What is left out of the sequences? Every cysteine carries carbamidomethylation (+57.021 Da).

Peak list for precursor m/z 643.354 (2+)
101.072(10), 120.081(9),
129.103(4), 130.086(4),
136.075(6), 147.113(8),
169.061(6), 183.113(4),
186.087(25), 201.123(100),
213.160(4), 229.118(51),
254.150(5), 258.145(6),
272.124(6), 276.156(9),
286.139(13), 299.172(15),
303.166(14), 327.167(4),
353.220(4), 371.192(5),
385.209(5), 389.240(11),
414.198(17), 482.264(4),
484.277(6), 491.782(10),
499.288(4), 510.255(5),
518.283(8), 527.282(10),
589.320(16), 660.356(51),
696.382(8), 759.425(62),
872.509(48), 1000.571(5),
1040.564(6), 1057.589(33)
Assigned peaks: y1 +K = 147.113, y2 +E = 276.156, y3 +I = 389.240, y4 +E = 518.283, y5 +A = 589.320, y6 +A = 660.356, y7 +V = 759.425, y8 +L = 872.509, y9 +Q = 1000.571, y10 +G = 1057.589, b2 +DL = 229.118, b3 +G = 286.139, b4 +Q = 414.198, b5 +L = 527.282, y1-H2O = 129.103, y1-NH3 = 130.086, y9-H2O++ = 491.782, y10-NH3 = 1040.564, b5-NH3 = 510.255, a2 = 201.123, a3 = 258.145, a5 = 499.288, GQ internal = 186.087, LV internal = 213.160, AAE internal = 272.124, LGQ internal = 299.172, VAAE internal = 371.192, AAEI internal = 385.209, immonium Q = 101.072
Candidates:
#1 DLGQLVAAEIEK - 99%
Monoisotopic mass: 1284.6925 Da; Intensity explained: 89%; Cleavages seen: 10 of 11; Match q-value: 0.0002; Source protein: Dihydroxy-acid dehydratase (ilvD, A0ABX6EFF4); Location: 55-66; Precursor neutral mass: 1284.693 Da

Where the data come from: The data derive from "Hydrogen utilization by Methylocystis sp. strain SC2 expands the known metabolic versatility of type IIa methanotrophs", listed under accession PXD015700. Sample origin: Methylocystis hydrogenophila. Cell pellets lysed by sonication in 2% sodium deoxycholate with TCEP at 95 °C, alkylated with iodoacetamide, digested with LysC and trypsin, SDC removed with TFA, C18 desalted; label-free LC-MS/MS on Q Exactive. The digesting enzyme was trypsin. Instrument of acquisition: Q Exactive.